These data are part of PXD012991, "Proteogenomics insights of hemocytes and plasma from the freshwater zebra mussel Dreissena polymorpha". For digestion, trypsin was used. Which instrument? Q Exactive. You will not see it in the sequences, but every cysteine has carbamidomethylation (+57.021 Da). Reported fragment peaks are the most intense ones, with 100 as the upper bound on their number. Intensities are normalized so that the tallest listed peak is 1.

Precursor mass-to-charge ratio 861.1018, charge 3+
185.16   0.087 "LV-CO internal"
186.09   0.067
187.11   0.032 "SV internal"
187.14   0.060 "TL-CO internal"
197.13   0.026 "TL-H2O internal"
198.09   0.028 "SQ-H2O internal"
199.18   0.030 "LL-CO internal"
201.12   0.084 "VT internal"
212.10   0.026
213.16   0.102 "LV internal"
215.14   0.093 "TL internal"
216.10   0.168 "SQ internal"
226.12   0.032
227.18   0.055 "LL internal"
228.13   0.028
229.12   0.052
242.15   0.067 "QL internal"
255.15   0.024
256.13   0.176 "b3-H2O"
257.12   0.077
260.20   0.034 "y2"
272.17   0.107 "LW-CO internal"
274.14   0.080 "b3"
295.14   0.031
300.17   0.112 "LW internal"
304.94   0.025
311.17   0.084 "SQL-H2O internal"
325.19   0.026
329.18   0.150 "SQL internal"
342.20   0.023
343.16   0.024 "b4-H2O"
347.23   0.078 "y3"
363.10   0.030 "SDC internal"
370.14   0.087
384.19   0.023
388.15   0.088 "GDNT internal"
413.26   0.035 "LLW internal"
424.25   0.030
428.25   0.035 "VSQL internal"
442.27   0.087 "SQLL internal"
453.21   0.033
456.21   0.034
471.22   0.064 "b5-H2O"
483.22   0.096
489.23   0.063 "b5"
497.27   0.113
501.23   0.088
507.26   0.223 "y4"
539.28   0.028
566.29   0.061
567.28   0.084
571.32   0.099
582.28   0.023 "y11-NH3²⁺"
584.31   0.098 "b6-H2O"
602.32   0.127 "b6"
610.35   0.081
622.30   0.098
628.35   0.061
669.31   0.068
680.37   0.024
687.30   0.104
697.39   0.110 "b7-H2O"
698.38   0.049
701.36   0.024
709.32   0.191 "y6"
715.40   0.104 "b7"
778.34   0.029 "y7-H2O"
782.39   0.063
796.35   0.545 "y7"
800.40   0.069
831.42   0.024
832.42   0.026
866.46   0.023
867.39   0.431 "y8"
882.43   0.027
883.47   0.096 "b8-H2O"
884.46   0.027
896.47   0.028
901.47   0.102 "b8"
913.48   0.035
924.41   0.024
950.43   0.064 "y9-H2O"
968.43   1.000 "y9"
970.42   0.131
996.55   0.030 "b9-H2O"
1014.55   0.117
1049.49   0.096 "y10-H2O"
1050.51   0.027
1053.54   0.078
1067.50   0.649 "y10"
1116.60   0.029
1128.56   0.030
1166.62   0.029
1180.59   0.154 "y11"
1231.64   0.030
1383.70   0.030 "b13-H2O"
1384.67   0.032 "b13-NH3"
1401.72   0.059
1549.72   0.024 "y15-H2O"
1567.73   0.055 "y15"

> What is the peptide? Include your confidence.
SSVSQLLWLGDNTLVTASSDCSIK
Confidence in the match: 0.99
Alternatives: nothing close